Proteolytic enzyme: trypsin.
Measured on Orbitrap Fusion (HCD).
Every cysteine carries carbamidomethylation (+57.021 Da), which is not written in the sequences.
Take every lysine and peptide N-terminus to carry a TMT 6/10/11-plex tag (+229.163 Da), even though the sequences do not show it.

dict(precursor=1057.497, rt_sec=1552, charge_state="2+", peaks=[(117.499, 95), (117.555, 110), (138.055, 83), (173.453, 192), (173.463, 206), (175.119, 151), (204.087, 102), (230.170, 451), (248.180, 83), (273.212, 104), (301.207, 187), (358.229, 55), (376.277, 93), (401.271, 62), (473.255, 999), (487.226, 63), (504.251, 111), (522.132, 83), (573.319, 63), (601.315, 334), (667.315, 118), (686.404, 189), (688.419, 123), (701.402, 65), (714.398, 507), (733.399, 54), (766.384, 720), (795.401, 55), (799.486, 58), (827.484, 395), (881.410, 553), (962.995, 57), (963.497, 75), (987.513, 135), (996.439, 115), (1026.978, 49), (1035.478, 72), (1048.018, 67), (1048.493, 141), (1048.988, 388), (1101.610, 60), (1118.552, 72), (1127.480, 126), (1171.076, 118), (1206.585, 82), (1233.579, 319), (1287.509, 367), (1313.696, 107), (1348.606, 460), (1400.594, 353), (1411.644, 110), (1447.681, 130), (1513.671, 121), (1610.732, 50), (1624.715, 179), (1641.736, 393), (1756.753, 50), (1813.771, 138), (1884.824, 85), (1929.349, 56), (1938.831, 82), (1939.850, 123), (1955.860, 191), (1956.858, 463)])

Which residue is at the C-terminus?
That is arginine (R).

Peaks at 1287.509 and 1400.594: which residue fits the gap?
The gap is 113.085, which matches leucine or isoleucine (L/I), residue mass 113.084.

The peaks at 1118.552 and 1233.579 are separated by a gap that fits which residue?
The spacing comes out at 115.027. That corresponds to aspartate (D), residue mass 115.027.

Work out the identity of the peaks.
b3 = 473.255, y7 = 766.384, y8 = 881.410, b5 = 714.398, b10 = 1348.606, cleaved tag = 230.170, b6 = 827.484, y14 = 1641.736, parent-NH3++ = 1048.988, y11 = 1287.509, y12 = 1400.594, b4 = 601.315, b9 = 1233.579, a5 = 686.404, b1 = 301.207, y14-NH3 = 1624.715, y1 = 175.119, parent-H2O++ = 1048.493, y16 = 1813.771, b7 = 987.513, b11 = 1447.681, y10 = 1127.480, y13 = 1513.671, y6 = 667.315, y9 = 996.439, y5 = 504.251, a1 = 273.212, internal CMDD = 522.132, b8 = 1118.552, a4 = 573.319, y5-NH3 = 487.226, a6 = 799.486, b2 = 358.229, b12 = 1610.732, y15 = 1756.753

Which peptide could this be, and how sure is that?
- AGDQIICMDDVYGGTNR: near certain